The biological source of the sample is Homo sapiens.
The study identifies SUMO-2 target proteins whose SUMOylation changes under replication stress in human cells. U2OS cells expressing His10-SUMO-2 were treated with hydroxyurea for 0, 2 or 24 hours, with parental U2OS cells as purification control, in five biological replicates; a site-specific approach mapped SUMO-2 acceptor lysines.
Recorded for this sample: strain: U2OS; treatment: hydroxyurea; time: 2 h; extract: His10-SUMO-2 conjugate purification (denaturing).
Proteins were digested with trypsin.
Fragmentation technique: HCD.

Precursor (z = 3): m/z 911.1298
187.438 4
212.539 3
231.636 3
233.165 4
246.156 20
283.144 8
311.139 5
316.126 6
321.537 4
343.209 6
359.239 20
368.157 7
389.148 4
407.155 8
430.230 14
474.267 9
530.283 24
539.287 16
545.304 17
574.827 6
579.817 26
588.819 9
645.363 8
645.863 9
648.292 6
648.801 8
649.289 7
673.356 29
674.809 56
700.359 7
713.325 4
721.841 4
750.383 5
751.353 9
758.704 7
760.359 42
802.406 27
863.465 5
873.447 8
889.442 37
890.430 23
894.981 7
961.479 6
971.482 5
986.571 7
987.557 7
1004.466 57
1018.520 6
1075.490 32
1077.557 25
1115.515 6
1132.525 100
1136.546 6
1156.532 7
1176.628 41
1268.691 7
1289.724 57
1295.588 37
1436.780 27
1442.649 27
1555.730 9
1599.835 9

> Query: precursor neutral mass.
The m/z less the proton mass (1.00728), all multiplied by 3, is 2730.368 Da.

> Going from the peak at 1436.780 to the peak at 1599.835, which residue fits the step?
That is a gap of 163.055, so it matches tyrosine (Y) (residue mass 163.063).

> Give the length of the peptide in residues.
25 amino acid residues.

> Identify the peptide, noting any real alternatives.
ADAQLLLHNTVIFYGADSEQADIAR (almost certain, 99%)

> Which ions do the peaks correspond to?
y2 246.16
internal-FY-CO 283.14
internal-FY 311.14
y3 359.24
b4-H2O 368.16
internal-YGAD 407.16
y4 474.27
b10-H2O 2+ 530.28
b10 2+ 539.29
y5 545.30
b11-H2O 2+ 579.82
b11 2+ 588.82
b12 2+ 645.36
b12 2+ isotope 645.86
y12 2+ 648.29
y6 673.36
y13-NH3 2+ 713.33
y13 2+ 721.84
y7 802.41
y8 889.44
y9 1004.47
y10 1075.49
b10 1077.56
y11-NH3 1115.52
y11 1132.53
b11 1176.63
b12 1289.72
y12 1295.59
b13 1436.78
y13 1442.65
y14 1555.73
b14 1599.84

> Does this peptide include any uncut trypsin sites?
No missed sites.

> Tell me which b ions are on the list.
b10, b11, b12, b13 and b14.

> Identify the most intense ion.
m/z: 1132.525 | Ion: y11 | Description: the last 11 residues (GADSEQADIAR), charge 1+

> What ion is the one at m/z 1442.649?
m/z 1442.649 represents y13, namely the last 13 residues (FYGADSEQADIAR), charge 1+.